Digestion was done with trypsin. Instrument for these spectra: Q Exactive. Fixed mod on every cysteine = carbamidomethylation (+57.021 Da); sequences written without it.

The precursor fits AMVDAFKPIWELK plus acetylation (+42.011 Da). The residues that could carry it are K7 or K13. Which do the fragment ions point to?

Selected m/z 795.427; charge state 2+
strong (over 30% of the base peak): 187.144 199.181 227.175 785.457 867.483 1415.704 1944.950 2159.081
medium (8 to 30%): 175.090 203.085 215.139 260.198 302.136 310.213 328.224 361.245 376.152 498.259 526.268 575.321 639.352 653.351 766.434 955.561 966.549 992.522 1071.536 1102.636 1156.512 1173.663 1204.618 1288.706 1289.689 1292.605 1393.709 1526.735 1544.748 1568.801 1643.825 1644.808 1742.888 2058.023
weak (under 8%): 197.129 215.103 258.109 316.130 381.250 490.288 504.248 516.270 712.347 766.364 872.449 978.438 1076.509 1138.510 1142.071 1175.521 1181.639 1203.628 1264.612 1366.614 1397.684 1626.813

The modification is assigned to K7: AMVDAFK(ac)PIWELK. When tested against y2 at 260.198, y4 at 575.321 and y6 at 785.457, the placement at K7 holds and the placement at K13 does not.

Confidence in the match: strong
Fragment annotation:
175.090 → a2
203.085 → b2
260.198 → y2
381.250 → internal-K(ac)PI
504.248 → internal-DAFK(ac)
526.268 → internal-PIWE
575.321 → y4
639.352 → internal-PIWEL
785.457 → y6
955.561 → y7
1102.636 → y8
1173.663 → y9
1288.706 → y10